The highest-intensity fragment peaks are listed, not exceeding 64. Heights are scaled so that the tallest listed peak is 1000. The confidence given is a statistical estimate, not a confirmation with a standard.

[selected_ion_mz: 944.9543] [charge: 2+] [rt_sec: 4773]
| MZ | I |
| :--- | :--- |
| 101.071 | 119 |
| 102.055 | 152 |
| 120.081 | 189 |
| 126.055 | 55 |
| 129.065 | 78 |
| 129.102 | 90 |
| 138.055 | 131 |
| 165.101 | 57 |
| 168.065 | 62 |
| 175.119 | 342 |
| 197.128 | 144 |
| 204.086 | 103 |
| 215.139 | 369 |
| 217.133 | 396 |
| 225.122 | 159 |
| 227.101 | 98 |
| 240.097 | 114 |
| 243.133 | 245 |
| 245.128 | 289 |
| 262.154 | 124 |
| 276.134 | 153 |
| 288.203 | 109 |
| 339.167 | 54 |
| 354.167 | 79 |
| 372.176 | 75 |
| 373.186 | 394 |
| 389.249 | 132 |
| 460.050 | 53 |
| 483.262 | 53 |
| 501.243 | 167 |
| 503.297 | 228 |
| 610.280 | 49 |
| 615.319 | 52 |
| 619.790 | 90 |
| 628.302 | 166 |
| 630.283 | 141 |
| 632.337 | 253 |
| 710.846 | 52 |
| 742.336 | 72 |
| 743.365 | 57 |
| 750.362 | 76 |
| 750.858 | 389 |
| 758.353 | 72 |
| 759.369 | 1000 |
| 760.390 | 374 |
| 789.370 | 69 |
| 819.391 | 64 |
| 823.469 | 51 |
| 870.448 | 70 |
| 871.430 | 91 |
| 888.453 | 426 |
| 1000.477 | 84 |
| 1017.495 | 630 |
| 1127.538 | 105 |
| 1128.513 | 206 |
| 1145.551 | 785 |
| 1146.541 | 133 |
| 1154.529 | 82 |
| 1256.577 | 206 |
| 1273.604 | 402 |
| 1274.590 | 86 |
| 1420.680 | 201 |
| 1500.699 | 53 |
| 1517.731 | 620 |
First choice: ELEPFQQEQQENTIR
How sure: 99%
Elemental formula: C80H125N23O30
Calculated monoisotopic mass: 1887.8963 Da
Matched intensity: 82%
Backbone bonds with an ion: 13 of 14
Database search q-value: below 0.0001
Protein match: Herpes virus entry mediator (Tnfrsf14, Q71F55)
Location: 244-258
Stretches of unproven order: E1-L2
Peak annotations: Imm-Q 101.071 | a1 102.055 | Imm-F 120.081 | y1 175.119 | a2 215.139 | int PF-CO 217.133 | b2-H2O 225.122 | int EP 227.101 | b2 243.133 | int PF 245.128 | int FQ 276.134 | y2 288.203 | b3-H2O 354.167 | b3 372.176 | int PFQ 373.186 | y3 389.249 | int PFQQ 501.243 | y4 503.297 | y10-H2O 2+ 628.302 | int PFQQE 630.283 | y5 632.337 | y11 2+ 710.846 | y6-NH3 743.365 | y12-H2O 2+ 750.362 | y12-NH3 2+ 750.858 | y12 2+ 759.369 | y6 760.390 | y7-H2O 870.448 | y7-NH3 871.430 | y7 888.453 | y8-NH3 1000.477 | y8 1017.495 | y9-H2O 1127.538 | y9 1145.551 | y10-NH3 1256.577 | y10 1273.604 | y11 1420.680 | y12-NH3 1500.699 | y12 1517.731

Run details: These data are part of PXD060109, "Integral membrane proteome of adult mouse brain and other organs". Taxonomy: Mus musculus. Sample details: genotype: wild type; material: spleen; extract: integral membrane fraction (carbonate-extracted); time: adult. Proteins were digested with trypsin.